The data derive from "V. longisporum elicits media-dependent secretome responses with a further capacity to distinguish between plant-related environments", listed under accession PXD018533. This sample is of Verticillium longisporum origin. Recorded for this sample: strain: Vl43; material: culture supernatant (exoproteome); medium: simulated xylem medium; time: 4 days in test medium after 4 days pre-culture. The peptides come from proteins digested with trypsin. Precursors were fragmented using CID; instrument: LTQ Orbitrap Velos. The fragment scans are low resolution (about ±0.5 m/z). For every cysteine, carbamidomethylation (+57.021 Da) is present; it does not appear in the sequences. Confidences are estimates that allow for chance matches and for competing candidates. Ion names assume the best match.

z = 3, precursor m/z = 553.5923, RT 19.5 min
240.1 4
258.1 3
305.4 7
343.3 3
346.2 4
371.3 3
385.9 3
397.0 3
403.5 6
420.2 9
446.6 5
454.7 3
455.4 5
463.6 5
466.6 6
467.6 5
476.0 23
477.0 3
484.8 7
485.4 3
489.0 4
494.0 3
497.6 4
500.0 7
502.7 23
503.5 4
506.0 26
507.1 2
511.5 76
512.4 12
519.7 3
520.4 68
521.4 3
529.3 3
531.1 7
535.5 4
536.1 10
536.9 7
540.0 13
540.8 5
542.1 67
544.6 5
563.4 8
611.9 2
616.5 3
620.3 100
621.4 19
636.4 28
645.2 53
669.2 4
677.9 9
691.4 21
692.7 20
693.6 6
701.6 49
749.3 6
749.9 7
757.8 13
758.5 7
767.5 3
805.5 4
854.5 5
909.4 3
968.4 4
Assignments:
m/z 420.2: y4+
m/z 563.4: y5+ +E(me)
m/z 620.3: y6+ +G
m/z 691.4: y7+ +A
m/z 805.5: y8+ +N
m/z 616.5: y12++
m/z 645.2: y13++ +G
m/z 701.6: y14++ +I
m/z 757.8: y15++ +L
m/z 506.0: y15+++
m/z 258.1: b3+ +GSL
m/z 371.3: b4+ +I
m/z 767.5: b8+
m/z 854.5: b9+ +S
m/z 968.4: b10+ +N
m/z 484.8: b10++
m/z 520.4: b11++ +A
m/z 677.9: b14++ +GE(me)D
m/z 476.0: b10-H2O++
m/z 511.5: b11-H2O++
m/z 540.0: b12-H2O++
m/z 692.7: y14-H2O++ or y14-NH3++
m/z 621.4: y6+ isotope
Peptide call: GSLIGHSDSNAGE(me)DTGK (fairly high, 85%)
Molecular formula: C66H107N21O29
Mass error: +0.4 ppm
Share of listed intensity explained: 64%
Cleavages seen: 11 of 16
Measured neutral mass: 1657.755 Da